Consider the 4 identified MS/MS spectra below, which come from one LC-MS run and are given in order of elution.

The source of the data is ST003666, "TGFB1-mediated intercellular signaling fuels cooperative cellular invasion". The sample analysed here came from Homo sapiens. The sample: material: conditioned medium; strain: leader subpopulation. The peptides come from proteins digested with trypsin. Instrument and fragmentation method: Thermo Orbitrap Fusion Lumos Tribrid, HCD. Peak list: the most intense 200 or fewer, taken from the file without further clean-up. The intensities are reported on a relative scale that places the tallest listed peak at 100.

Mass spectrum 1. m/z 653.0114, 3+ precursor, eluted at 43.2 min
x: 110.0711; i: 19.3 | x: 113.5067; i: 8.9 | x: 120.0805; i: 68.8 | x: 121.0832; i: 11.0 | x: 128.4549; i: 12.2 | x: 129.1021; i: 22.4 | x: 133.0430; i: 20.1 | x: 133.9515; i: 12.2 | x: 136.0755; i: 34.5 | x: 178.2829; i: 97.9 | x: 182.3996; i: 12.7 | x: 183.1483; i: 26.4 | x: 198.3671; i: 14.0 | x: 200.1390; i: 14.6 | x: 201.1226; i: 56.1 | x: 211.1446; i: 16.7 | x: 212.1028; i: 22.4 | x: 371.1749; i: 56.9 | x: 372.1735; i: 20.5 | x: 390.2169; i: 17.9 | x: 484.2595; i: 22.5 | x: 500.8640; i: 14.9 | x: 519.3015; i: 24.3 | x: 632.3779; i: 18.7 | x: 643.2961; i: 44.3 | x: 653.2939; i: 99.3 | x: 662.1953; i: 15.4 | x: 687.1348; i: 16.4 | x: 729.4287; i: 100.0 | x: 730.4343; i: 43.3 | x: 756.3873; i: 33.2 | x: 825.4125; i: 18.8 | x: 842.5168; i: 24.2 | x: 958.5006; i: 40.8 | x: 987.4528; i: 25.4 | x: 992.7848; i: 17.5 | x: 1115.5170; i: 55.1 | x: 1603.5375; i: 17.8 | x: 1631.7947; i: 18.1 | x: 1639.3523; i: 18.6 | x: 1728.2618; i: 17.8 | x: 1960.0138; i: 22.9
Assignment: IDREELC(+57.02)AQIPLC(+57.02)LVK
Assignment confidence: 0.90
Theoretical neutral mass: 1956.0173 Da
Cleavages seen: 7 of 15
Interpreted peaks: 129.1021 = y1-H2O; 133.0430 = imm. C(cam); 201.1226 = a2; 371.1749 = int(PLC(+57.02)); 372.1735 = int(EEL); 484.2595 = int(IPLC(+57.02)); 519.3015 = y4; 632.3779 = y5; 643.2961 = b5; 729.4287 = y6; 730.4343 = y6+i; 756.3873 = b6; 842.5168 = y7; 987.4528 = b8; 1115.5170 = b9

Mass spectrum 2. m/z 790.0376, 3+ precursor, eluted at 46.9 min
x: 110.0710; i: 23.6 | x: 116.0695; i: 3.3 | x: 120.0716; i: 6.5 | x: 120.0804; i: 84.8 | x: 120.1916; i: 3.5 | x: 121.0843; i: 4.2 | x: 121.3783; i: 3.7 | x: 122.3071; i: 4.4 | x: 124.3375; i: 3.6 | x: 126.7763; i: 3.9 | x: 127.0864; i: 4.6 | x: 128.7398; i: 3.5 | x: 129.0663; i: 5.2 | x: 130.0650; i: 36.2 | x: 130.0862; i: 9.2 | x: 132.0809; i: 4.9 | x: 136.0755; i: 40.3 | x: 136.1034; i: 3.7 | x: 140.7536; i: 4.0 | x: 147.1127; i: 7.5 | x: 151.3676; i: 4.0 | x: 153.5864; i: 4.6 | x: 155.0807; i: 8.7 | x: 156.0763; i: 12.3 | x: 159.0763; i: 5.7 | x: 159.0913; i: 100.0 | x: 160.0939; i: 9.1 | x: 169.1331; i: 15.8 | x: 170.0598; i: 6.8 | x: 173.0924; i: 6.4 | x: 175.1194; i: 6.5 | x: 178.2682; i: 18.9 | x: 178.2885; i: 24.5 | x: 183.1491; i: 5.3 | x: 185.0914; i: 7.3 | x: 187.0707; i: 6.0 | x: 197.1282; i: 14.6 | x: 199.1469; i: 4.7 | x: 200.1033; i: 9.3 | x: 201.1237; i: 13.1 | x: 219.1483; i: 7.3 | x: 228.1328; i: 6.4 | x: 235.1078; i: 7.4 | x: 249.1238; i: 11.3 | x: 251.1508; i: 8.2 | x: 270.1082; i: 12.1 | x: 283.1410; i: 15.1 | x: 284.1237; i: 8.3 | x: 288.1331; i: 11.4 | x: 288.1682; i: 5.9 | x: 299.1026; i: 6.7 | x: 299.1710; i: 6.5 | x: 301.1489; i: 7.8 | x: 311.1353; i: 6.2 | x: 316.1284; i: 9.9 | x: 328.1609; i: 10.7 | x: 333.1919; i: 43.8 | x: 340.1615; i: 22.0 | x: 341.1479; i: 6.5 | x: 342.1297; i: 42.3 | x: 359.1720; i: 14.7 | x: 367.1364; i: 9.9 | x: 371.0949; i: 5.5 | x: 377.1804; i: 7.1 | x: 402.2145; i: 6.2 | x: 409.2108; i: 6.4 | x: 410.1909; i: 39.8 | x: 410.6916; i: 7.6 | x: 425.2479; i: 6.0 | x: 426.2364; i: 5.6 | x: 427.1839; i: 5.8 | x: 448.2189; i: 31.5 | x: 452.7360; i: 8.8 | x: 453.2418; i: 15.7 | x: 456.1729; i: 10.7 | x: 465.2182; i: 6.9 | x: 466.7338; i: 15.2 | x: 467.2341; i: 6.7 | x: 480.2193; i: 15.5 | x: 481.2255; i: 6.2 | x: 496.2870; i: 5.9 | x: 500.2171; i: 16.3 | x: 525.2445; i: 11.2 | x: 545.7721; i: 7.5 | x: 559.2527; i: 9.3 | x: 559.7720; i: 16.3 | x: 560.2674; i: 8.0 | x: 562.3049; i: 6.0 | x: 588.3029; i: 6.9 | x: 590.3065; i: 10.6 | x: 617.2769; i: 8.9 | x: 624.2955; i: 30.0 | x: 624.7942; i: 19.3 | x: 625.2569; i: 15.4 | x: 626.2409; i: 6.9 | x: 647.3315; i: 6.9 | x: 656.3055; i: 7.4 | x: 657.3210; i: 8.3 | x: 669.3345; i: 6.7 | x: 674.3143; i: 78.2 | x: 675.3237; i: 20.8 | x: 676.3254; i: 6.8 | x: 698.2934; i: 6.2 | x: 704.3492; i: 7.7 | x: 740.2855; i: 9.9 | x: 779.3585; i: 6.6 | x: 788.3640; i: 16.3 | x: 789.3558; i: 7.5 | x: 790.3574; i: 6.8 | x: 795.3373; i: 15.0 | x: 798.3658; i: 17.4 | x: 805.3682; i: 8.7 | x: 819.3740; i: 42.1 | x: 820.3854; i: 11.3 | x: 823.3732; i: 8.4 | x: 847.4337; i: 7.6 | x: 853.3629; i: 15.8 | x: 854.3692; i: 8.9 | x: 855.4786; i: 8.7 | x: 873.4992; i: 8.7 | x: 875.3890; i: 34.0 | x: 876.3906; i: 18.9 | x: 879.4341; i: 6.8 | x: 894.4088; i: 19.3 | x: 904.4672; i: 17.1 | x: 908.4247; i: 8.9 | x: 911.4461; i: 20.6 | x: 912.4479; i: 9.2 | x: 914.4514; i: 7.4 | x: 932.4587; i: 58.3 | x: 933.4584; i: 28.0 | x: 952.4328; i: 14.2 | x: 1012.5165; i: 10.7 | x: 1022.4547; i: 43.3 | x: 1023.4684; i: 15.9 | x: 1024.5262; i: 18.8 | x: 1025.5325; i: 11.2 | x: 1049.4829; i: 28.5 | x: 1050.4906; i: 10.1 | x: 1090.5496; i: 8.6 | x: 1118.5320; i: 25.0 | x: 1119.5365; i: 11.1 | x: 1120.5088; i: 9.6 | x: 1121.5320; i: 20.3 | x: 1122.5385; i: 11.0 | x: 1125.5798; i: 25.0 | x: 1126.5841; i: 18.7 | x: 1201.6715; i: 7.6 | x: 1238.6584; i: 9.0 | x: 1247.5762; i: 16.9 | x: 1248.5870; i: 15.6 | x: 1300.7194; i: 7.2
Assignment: TTHLHNDLWEVFSNPEDWK
Assignment confidence: 0.99
Theoretical neutral mass: 2367.0920 Da
Cleavages seen: 15 of 18
Interpreted peaks: 110.0710 = imm. H; 120.0804 = imm. F; 121.0843 = imm. F+i; 130.0862 = y1-NH3; 147.1127 = y1; 159.0913 = imm. W; 160.0939 = imm. W+i; 185.0914 = b2-H2O; 235.1078 = int(FS); 251.1508 = int(HL); 288.1331 = int(WE-CO); 316.1284 = int(WE); 333.1919 = y2; 340.1615 = b3; 341.1479 = int(NPE); 342.1297 = int(PED); 367.1364 = int(HND); 410.1909 = b7(2+); 410.6916 = b7(2+)+i; 425.2479 = a4; 448.2189 = y3; 453.2418 = b4; 456.1729 = int(NPED); 466.7338 = b8(2+); 467.2341 = b8(2+)+i; 480.2193 = int(LHND); 481.2255 = int(LHND)+i; 559.2527 = y4-H2O; 559.7720 = b9(2+); 590.3065 = b5; 617.2769 = y10-NH3(2+); 624.2955 = b10(2+); 624.7942 = b10(2+)+i; 656.3055 = y5-H2O; 674.3143 = y5; 675.3237 = y5+i; 676.3254 = y5+2i; 704.3492 = b6; 788.3640 = y6; 819.3740 = b7; 875.3890 = y7; 876.3906 = y7+i; 904.4672 = a8; 914.4514 = b8-H2O; 932.4587 = b8; 933.4584 = b8+i; 952.4328 = b16-NH3(2+); 1022.4547 = y8; 1090.5496 = a9; 1118.5320 = b9; 1119.5365 = b9+i; 1121.5320 = y9; 1122.5385 = y9+i; 1247.5762 = b10; 1248.5870 = b10+i

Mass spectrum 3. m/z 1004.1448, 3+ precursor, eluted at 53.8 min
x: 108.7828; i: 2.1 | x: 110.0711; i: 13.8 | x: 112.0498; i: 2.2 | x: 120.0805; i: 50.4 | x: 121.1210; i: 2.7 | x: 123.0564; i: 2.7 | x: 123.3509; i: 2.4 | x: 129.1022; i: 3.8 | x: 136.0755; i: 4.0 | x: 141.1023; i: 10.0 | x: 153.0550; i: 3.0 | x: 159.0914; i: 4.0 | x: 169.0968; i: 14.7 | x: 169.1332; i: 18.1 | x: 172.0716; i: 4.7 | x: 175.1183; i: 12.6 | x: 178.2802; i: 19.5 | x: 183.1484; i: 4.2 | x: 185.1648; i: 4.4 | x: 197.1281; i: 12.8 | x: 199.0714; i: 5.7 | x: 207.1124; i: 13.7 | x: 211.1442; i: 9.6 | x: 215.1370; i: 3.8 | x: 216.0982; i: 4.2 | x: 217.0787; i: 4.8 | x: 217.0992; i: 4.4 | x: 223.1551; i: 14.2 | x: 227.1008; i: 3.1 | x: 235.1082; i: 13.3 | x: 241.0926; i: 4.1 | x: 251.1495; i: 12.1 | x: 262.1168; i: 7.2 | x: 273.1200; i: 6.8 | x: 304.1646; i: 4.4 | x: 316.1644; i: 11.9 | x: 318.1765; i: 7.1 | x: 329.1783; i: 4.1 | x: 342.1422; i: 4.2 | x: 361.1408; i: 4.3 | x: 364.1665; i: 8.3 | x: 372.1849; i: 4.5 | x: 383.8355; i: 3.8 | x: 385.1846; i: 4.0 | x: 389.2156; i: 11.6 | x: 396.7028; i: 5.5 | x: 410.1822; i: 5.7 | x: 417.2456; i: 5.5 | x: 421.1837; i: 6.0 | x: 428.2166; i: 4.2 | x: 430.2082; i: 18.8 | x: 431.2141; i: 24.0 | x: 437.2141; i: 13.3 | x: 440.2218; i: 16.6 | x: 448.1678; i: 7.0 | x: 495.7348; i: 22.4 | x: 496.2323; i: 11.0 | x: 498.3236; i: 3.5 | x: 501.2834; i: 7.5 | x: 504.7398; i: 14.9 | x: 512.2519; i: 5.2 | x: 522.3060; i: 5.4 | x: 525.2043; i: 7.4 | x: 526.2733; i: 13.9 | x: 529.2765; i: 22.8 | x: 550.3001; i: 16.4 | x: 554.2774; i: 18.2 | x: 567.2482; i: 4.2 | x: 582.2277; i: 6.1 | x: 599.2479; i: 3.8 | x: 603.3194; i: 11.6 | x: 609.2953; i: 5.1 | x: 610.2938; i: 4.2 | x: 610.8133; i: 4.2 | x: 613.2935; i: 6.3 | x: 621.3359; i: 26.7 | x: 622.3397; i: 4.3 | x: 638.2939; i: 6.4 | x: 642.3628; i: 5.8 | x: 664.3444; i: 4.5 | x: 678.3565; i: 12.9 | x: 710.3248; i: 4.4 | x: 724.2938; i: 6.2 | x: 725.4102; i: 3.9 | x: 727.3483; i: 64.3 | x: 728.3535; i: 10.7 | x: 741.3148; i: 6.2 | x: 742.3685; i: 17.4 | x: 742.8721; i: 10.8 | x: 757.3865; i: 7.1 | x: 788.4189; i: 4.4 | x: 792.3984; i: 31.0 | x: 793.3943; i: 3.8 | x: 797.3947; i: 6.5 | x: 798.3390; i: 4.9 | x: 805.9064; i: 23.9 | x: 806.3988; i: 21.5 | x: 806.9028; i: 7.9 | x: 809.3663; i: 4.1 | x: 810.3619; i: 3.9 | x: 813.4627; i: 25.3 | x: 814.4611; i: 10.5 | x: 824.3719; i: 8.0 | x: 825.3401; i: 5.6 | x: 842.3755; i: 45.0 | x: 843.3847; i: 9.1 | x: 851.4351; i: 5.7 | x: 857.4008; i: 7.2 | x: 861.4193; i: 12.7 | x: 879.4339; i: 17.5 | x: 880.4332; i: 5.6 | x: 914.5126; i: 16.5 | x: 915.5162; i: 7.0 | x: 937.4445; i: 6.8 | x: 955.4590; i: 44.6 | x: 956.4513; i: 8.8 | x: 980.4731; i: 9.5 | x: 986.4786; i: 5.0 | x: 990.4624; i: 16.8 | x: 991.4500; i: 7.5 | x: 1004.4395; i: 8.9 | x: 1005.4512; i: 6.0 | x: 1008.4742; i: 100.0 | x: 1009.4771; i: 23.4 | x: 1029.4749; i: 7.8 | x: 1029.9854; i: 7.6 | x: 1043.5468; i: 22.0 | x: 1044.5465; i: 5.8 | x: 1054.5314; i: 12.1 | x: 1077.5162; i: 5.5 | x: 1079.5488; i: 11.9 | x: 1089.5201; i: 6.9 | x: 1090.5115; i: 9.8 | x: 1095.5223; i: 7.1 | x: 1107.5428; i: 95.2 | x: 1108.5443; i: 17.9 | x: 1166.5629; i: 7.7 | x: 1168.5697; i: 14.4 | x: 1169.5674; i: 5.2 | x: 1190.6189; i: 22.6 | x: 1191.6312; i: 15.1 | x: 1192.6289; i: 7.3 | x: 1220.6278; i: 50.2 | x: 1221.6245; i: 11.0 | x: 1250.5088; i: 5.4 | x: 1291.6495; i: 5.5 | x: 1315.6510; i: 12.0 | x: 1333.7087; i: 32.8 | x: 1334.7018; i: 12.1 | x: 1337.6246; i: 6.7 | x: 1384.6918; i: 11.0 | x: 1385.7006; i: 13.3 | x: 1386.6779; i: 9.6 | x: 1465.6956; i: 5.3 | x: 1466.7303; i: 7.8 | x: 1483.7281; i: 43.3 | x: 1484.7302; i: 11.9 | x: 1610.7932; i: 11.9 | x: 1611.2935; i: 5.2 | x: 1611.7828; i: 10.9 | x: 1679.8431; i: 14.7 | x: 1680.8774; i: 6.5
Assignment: FSFSGNTLVSSSADPEGHFETPIWIER
Assignment confidence: 0.99
Theoretical neutral mass: 3009.4145 Da
Cleavages seen: 15 of 26
Interpreted peaks: 110.0711 = imm. H; 120.0805 = imm. F; 159.0914 = imm. W; 175.1183 = y1; 207.1124 = a2; 217.0992 = b2-H2O; 235.1082 = b2; 304.1646 = y2; 364.1665 = b3-H2O; 417.2456 = y3; 603.3194 = y4; 664.3444 = y10(2+); 724.2938 = b7-NH3; 741.3148 = b7; 757.3865 = y12(2+); 797.3947 = y13-NH3(2+); 805.9064 = y13(2+); 813.4627 = y6; 814.4611 = y6+i; 914.5126 = y7; 915.5162 = y7+i; 1029.4749 = y18(2+); 1029.9854 = y18(2+)+i; 1043.5468 = y8; 1044.5465 = y8+i; 1190.6189 = y9; 1191.6312 = y9+i; 1192.6289 = y9+2i; 1384.6918 = y11; 1385.7006 = y11+i; 1610.7932 = y13; 1611.7828 = y13+i

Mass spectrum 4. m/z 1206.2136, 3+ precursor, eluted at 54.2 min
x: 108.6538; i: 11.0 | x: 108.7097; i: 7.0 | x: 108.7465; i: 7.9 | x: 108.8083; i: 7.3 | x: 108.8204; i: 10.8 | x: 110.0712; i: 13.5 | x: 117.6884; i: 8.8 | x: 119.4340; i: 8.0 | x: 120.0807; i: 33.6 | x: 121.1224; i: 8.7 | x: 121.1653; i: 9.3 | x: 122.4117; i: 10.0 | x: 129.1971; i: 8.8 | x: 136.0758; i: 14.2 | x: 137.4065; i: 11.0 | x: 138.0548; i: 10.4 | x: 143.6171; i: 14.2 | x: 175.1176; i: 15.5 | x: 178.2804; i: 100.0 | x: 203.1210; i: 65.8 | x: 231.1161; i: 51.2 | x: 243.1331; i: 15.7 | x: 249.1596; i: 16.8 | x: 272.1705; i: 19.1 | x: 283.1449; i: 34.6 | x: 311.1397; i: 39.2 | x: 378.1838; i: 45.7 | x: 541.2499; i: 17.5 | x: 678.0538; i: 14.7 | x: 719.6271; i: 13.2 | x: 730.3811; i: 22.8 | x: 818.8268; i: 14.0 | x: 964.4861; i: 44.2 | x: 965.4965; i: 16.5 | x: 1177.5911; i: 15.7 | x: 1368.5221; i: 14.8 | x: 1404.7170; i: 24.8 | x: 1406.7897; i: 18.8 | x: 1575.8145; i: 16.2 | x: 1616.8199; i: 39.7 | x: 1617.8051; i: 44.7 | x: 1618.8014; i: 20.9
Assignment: MVFYIEAC(+57.02)ESGSMMNHLPDNINVYATTAANPR
Assignment confidence: 0.90
Theoretical neutral mass: 3615.6255 Da
Cleavages seen: 9 of 31
Interpreted peaks: 110.0712 = imm. H; 120.0807 = imm. F; 136.0758 = imm. Y; 175.1176 = y1; 203.1210 = a2; 231.1161 = b2; 243.1331 = int(IE); 272.1705 = y2; 283.1449 = int(FY-CO); 311.1397 = int(FY); 378.1838 = b3; 541.2499 = b4; 730.3811 = y7; 964.4861 = y9; 965.4965 = y9+i; 1177.5911 = y11; 1404.7170 = y13